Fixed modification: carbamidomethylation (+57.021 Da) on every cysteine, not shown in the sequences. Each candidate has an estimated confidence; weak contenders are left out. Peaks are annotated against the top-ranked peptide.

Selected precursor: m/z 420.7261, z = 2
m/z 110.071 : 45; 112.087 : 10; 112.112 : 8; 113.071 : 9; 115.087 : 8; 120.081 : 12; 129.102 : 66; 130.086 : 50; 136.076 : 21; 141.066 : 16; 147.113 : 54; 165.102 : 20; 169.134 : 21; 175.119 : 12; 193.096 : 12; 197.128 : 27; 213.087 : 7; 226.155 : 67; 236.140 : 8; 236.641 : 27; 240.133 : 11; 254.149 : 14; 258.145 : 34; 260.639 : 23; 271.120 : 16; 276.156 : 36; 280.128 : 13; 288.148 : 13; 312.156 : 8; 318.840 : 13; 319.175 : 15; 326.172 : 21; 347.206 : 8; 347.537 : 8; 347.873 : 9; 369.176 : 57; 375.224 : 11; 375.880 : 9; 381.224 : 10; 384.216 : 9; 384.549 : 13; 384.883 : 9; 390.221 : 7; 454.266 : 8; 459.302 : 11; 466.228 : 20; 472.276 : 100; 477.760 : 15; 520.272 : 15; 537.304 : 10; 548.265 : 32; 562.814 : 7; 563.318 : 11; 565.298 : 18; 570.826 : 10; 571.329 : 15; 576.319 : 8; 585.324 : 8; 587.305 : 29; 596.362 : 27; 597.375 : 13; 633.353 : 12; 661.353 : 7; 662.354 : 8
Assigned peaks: 147.11 is y1 +K, 276.16 is y2 +E, 375.22 is y3 +V, 472.28 is y4 +P, 236.64 is y4++, 587.31 is y5 +D, 141.07 is b2 +GT[Dehydrated], 254.15 is b3 +L, 369.18 is b4 +D, 466.23 is b5 +P, 565.30 is b6 +V, 129.10 is y1-H2O, 130.09 is y1-NH3, 258.15 is y2-H2O, 454.27 is y4-H2O, 236.14 is b3-H2O, 113.07 is a2, 226.16 is a3, 537.30 is a6, 169.13 is int(T[Dehydrated]L-CO), 197.13 is int(T[Dehydrated]L), 213.09 is int(DP), 312.16 is int(T[Dehydrated]LD), 326.17 is int(LDP)
Peptide candidates:
- GT[Dehydrated]LDPVEK: highly likely
PTMs: dehydration on T2
Molecular formula: C37H61N9O13
Cleavages seen: 6 of 7
Order not fixed by the main ion series: G1-T2

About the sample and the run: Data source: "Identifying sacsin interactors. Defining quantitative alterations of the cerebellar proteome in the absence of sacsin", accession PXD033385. The study covers Homo sapiens and Mus musculus. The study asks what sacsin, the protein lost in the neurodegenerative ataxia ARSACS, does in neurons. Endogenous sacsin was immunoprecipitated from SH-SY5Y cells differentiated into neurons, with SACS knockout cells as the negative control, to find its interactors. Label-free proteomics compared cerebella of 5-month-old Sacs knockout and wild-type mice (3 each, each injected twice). Experimental condition: strain: C57BL/6; material: cerebellum; genotype: Sacs knockout; extract: whole tissue lysate (8 M urea); method: Orbitrap Exploris 480. Digestion of the proteins employed trypsin. Fragmentation: HCD.